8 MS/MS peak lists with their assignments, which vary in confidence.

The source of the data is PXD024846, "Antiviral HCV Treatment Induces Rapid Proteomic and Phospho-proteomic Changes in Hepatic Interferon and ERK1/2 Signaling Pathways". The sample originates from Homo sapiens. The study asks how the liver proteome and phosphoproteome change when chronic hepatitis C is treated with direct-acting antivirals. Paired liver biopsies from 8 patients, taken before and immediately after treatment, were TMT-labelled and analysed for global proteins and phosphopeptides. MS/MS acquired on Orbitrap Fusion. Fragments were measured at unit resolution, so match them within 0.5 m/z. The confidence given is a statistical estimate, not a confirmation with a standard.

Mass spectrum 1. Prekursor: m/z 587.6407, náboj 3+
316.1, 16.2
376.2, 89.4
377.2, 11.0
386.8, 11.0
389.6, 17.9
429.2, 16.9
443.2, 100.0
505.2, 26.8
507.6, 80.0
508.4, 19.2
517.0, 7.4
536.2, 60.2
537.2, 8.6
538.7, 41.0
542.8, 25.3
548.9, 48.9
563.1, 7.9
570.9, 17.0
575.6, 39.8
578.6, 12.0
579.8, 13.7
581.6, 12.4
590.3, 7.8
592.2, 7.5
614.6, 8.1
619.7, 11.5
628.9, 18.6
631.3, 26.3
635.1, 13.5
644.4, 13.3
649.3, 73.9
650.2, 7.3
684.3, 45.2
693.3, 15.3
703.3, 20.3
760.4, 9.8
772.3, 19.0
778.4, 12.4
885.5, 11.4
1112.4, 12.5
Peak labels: {"y1+": 376.2, "y1+ isotope": 377.2, "b6-H3PO4++": 386.8, "y5++": 389.6, "b7-H3PO4++": 443.2, "y2+": 505.2, "b8-H3PO4++": 507.6, "b9-H3PO4++": 536.2, "b10-H3PO4++": 579.8, "prec-H2O+++": 581.6, "b4+": 590.3, "y3+": 592.2, "b10-H2O++": 619.7, "b10++": 628.9, "y4-H2O+": 631.3, "b11-H3PO4++": 644.4, "y4+": 649.3, "y4+ isotope": 650.2, "b11-H2O++": 684.3, "b11++": 693.3, "b5+": 703.3, "y5-H2O+": 760.4, "b6-H3PO4+": 772.3, "y5+": 778.4, "b7-H3PO4+": 885.5, "b8+": 1112.4}
Top candidate: [+229.1629]-SSSVLS[+79.9663]LEGSEK[+229.1629]
Reliability: high
Other candidates: nothing close
Error: -0.4 ppm; Source protein: Pleckstrin homology domain-containing family G member 3 (PLEKHG3, A1L390)

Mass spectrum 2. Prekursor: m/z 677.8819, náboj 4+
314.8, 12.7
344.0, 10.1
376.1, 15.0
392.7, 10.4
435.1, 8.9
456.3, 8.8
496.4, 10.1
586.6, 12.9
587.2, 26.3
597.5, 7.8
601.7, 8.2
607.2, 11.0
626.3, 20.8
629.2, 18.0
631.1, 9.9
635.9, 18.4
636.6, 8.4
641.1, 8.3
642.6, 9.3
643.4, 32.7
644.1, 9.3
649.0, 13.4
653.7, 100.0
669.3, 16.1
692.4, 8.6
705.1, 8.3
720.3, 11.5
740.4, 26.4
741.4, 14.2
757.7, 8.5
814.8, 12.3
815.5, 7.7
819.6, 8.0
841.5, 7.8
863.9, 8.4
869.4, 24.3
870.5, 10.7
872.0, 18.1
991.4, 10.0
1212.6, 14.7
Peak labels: {"y1+": 376.1, "b2+": 456.3, "b9-H2O++": 597.5, "y6++ or b9++": 607.2, "b4+": 626.3, "y4-H3PO4+": 629.2, "y7++": 635.9, "y8-H3PO4++": 643.4, "prec-H3PO4++++": 653.7, "y8++": 692.4, "b11++": 720.3, "b5+": 740.4, "b5+ isotope": 741.4, "y11-H3PO4++": 814.8, "a6+": 841.5, "y11++": 863.9, "b6+": 869.4, "b6+ isotope": 870.5, "b14++": 991.4, "b9+": 1212.6}
Top candidate: [+229.1629]-LLGLNELDDLLGK[+229.1629]ES[+79.9663]PSK[+229.1629]
Reliability: moderate
Other candidates: [+229.1629]-LLGLNELDDLLGK[+229.1629]ESPS[+79.9663]K[+229.1629] (very low)
The doubt is over which residue is modified.
Source protein: Plakophilin-4 (PKP4, Q99569)

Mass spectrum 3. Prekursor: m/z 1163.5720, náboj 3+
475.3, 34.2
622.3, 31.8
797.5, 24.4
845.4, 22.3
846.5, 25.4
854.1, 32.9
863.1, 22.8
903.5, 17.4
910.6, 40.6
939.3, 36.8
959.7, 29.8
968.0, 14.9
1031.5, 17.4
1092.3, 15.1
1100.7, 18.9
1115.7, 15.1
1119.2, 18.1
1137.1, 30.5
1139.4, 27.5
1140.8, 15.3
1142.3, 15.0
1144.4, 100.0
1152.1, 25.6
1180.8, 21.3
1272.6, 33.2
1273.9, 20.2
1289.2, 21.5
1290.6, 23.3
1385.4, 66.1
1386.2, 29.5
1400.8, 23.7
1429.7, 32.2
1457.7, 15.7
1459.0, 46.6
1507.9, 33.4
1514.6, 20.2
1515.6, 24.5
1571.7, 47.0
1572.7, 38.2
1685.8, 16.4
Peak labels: {"y2+": 475.3, "b4-H3PO4+": 622.3, "b13-H3PO4++": 797.5, "y6+": 845.4, "b13++": 846.5, "b14-H3PO4++": 854.1, "b15-H3PO4++": 910.6, "b16-H3PO4++": 939.3, "b15++ or y16-NH3++": 959.7, "y16++": 968.0, "y8+": 1031.5, "b18++": 1100.7, "y19-H2O++": 1140.8, "b20-H3PO4++": 1180.8, "y22++ or b10-H2O+": 1272.6, "b22-H3PO4++": 1273.9, "b10+": 1290.6, "y24++": 1385.4, "b24++": 1400.8, "b26-H3PO4++": 1459.0, "b26++": 1507.9, "y12+": 1514.6, "y13+": 1571.7, "y13+ isotope": 1572.7}
Top candidate: [+229.1629]-EGHS[+79.9663]PEGSTVTYHLLGPQEEGEGVVDVK[+229.1629]
Reliability: high
Other candidates: [+229.1629]-EGHSPEGS[+79.9663]TVTYHLLGPQEEGEGVVDVK[+229.1629] (very low)
The doubt is over which residue is modified.
Error: +0.8 ppm; Source protein: Peroxisomal membrane protein PEX14 (PEX14, O75381)

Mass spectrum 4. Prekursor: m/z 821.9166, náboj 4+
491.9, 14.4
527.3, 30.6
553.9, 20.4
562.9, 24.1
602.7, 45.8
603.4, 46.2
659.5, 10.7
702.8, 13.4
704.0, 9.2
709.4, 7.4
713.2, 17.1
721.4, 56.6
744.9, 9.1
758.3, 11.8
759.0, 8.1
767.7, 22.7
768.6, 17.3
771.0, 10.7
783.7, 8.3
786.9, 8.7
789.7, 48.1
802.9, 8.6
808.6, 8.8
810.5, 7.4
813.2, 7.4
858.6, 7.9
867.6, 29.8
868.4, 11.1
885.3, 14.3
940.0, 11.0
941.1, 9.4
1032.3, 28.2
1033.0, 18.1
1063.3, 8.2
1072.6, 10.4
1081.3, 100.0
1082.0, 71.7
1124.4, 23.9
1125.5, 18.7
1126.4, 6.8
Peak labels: {"b8++": 527.3, "y8++": 602.7, "y10++": 702.8, "b4+": 713.2, "y18+++": 721.4, "y19+++": 744.9, "b5-H2O+": 810.5, "y13-H2O++": 858.6, "y13++ or b16-H2O++": 867.6, "b6+": 885.3, "y15++": 940.0, "y18++": 1081.3, "b9+": 1124.4, "b9+ isotope": 1125.5}
Top candidate: [+229.1629]-EPEQDGPAAPADGSTVESLPRPLS[+79.9663]PTK[+229.1629]
Reliability: high
Other candidates: [+229.1629]-EPEQDGPAAPADGSTVESLPRPLSPT[+79.9663]K[+229.1629] (very low)
The doubt is over which residue is modified.
Error: -0.2 ppm; Source protein: Apoptosis-stimulating of p53 protein 1 (PPP1R13B, Q96KQ4)

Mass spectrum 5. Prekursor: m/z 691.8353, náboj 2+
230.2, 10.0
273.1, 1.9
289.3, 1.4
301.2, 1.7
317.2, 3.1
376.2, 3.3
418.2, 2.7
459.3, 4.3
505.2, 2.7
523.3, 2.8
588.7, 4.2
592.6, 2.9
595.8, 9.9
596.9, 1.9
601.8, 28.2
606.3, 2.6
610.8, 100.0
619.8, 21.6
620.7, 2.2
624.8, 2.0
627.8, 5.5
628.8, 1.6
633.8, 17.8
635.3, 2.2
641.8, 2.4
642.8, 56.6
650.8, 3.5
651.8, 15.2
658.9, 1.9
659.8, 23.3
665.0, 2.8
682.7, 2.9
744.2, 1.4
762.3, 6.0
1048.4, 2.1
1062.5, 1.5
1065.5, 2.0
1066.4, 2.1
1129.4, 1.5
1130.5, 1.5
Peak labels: {"b1+": 317.2, "y1+": 376.2, "b2+": 418.2, "y2+": 523.3, "b4+": 606.3, "prec-H3PO4++": 642.8, "prec-H2O++": 682.7, "b6-H3PO4+": 762.3, "y7-H2O+": 1048.4, "y7+": 1066.4}
Top candidate: [+229.1629]-STSTSS[+79.9663]M[+15.9949]K[+229.1629]
Reliability: low
Other candidates: [+229.1629]-STSTS[+79.9663]SM[+15.9949]K[+229.1629] (very low)
The doubt is over which residue is modified.
Source protein: Microtubule-associated protein 4 (MAP4, P27816)

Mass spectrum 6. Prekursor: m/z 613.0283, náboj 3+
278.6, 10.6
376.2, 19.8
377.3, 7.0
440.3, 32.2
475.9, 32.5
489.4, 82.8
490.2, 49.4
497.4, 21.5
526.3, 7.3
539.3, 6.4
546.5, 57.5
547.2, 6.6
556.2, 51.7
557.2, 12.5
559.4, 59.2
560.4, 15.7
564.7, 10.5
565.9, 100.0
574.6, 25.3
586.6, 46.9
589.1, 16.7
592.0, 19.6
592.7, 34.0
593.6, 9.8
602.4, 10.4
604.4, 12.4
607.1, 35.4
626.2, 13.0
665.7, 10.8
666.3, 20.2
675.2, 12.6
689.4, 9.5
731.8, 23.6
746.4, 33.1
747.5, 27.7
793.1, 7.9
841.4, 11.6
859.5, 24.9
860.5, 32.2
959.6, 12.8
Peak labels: {"b3-H3PO4++": 278.6, "y1+": 376.2, "y1+ isotope": 377.3, "b5++": 440.3, "y2+": 489.4, "b7-H3PO4++": 497.4, "b8-H3PO4++": 526.3, "b7++": 546.5, "b3-H3PO4+": 556.2, "b3-H3PO4+ isotope": 557.2, "b8-H2O++": 565.9, "b8++": 574.6, "y9++": 592.7, "y3+": 602.4, "prec-H2O+++": 607.1, "a3+ or b10-H3PO4++": 626.2, "b10++": 675.2, "y4+": 689.4, "b11++": 731.8, "y5+": 746.4, "y6+": 859.5}
Top candidate: [+229.1629]-RTS[+79.9663]PQVLGSILK[+229.1629]
Reliability: high
Other candidates: [+229.1629]-RT[+79.9663]SPQVLGSILK[+229.1629] (very low)
The doubt is over which residue is modified.
Error: -0.5 ppm; Source protein: FMR1-interacting protein NUFIP2 (NUFIP2, Q7Z417)

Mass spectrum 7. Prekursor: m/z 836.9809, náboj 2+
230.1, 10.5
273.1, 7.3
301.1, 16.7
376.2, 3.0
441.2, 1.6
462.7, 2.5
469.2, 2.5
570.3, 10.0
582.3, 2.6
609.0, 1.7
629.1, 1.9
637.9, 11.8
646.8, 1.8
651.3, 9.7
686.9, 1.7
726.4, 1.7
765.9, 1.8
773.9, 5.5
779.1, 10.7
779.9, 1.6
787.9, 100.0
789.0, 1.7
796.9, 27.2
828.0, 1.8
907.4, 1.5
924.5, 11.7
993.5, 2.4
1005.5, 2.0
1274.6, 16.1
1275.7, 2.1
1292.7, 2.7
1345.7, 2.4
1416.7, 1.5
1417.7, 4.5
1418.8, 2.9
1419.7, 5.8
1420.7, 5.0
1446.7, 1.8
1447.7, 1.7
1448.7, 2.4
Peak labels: {"a1+": 273.1, "b1+": 301.1, "y1+": 376.2, "a3+": 441.2, "y6++": 462.7, "b3+": 469.2, "y3+": 570.3, "b4+": 582.3, "y10-H3PO4++": 637.9, "b5-H3PO4+": 651.3, "y4+": 726.4, "prec-H3PO4++": 787.9, "y6+": 924.5, "y7-H3PO4+": 993.5, "b8-H3PO4+": 1005.5, "y10-H3PO4+": 1274.6}
Top candidate: [+229.1629]-APALS[+79.9663]PTRPPK[+229.1629]
Reliability: very high
Other candidates: nothing close
Error: -0.4 ppm

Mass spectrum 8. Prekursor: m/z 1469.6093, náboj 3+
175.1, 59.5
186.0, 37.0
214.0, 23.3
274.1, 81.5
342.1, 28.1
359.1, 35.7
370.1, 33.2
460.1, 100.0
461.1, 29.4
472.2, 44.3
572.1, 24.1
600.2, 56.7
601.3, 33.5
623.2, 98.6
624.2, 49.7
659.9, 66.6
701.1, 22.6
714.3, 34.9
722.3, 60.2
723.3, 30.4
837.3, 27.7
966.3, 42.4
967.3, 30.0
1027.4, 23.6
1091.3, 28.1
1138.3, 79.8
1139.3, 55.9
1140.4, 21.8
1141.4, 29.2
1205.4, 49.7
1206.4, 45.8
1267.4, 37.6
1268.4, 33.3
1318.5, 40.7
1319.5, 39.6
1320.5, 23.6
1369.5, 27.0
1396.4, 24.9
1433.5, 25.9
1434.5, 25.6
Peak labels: {"y1+": 175.1, "y2+": 274.1, "b1+": 359.1, "y4+": 460.1, "y4+ isotope": 461.1, "b2+": 472.2, "a3+": 572.1, "b3+": 600.2, "y5+": 623.2, "y5+ isotope": 624.2, "b4+": 714.3, "y6+": 722.3, "y6+ isotope": 723.3, "y7+": 837.3, "y8+": 966.3, "y8+ isotope": 967.3, "b7+": 1091.3, "y10+": 1138.3, "y10+ isotope": 1139.3, "b8+": 1205.4, "b8+ isotope": 1206.4, "y11+": 1267.4, "y11+ isotope": 1268.4, "b9+": 1318.5, "b9+ isotope": 1319.5, "y12+": 1396.4, "b10+": 1433.5, "b10+ isotope": 1434.5}
Top candidate: [+229.1629]-EIQNM[+15.9949]DDNIDETYGVNVQFES[+79.9663]DEEEGDEDVYGEVR
Reliability: moderate
Other candidates: [+229.1629]-EIQNM[+15.9949]DDNIDET[+79.9663]YGVNVQFESDEEEGDEDVYGEVR (very low)
The doubt is over which residue is modified.
Source protein: U5 small nuclear ribonucleoprotein 200 kDa helicase (SNRNP200, O75643)